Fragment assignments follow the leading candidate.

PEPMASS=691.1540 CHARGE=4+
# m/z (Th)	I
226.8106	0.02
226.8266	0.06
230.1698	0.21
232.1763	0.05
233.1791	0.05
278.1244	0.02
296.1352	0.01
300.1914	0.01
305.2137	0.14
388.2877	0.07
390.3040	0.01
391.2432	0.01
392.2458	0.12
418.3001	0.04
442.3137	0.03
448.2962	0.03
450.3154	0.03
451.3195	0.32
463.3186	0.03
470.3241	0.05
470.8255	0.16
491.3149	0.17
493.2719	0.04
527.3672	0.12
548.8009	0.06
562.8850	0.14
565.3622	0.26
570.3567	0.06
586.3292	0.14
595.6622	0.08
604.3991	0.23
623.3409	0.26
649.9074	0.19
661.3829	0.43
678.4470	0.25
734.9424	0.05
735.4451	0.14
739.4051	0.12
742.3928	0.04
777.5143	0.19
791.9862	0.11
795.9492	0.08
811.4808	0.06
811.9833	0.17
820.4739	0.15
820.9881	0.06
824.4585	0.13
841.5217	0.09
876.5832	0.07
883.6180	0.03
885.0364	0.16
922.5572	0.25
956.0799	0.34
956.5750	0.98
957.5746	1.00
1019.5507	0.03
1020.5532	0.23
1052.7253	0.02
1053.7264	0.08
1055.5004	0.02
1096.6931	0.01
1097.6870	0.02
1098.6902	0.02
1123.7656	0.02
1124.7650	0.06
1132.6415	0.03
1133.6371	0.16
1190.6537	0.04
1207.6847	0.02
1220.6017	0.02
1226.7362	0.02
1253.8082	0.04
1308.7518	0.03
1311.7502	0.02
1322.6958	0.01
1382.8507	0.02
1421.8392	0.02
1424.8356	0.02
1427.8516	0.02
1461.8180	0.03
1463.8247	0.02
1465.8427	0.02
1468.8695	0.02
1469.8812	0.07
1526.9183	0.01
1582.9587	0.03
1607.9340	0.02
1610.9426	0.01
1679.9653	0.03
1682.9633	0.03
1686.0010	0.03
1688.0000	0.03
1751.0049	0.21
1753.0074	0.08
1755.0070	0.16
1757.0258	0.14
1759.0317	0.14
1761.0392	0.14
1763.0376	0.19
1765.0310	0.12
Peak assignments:
b4: 661.3829
y1: 451.3195
y2: 565.3622
y3: 678.4470
y4: 777.5143
intact tag: 305.2137
b13^2: 824.4585
b11^2: 739.4051
b14^3: 595.6622
b12^2: 795.9492
y5: 876.5832
b11^3: 493.2719
b1: 418.3001
y8^3: 391.2432
a1: 390.3040
Putative peptide: (+304.21)-LGADPTRPDIHLGHTVVINK(+304.21) - leaning, 75% or (+304.21)-LGADPTRPDIHIGHTVVLNK(+304.21) - doubtful, 20%
Leucine and isoleucine cannot be told apart here.
Neutral mass: 2760.587 Da
Probable co-eluting peptide: (+304.21)-SVLSEEALGK(+304.21)K(+304.21), 3+, precursor 691.76. Ions: b2 491.3149, b3 604.3991, b5 820.4739, y2 883.6180, b7 1020.5532, y4 1053.7264, y5 1124.7650, b8 1133.6371, b9 1190.6537, y6 1253.8082, y7 1382.8507, y8 1469.8812, y9 1582.9587

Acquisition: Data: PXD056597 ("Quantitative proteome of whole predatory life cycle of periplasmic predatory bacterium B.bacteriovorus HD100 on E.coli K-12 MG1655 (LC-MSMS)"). Derived from Bdellovibrio bacteriovorus HD100. Recorded for this sample: strain: HD100 and K-12 MG1655; material: cell pellet; genotype: wild type; medium: Ca/HEPES buffer. Proteins were cut into peptides with trypsin. The mass spectrometer used for acquisition was Orbitrap Fusion Lumos.